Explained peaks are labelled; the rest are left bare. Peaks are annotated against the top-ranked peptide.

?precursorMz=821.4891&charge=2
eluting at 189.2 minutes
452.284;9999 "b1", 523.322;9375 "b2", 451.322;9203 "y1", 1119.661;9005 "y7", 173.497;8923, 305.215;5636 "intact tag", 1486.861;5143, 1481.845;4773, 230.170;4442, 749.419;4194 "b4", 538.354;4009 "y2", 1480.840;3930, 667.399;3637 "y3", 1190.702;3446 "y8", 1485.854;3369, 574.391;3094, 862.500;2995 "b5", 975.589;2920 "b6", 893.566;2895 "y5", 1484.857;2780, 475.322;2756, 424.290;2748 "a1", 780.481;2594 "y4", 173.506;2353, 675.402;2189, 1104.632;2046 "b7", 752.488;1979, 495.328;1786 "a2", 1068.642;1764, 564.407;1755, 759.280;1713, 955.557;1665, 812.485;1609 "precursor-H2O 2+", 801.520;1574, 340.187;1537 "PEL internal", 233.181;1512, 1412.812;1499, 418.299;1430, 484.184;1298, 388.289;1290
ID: [+304.2071]-FAPELLESK[+304.2071]
Confidence: 0.99
Modified residues: a TMTpro tag on the N-terminus and a TMTpro tag on K9
Chemical formula: C64[13C]14H126N12[15N]4O21
Monoisotopic mass: 1640.9635 Da
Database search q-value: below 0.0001
Species: Mus musculus
Residues whose order the peaks leave open: P3-E4

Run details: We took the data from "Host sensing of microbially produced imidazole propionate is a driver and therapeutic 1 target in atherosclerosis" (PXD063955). In terms of species, the sample is from Mus musculus. Protease used: trypsin. Instrument and fragmentation method: Orbitrap Fusion, HCD.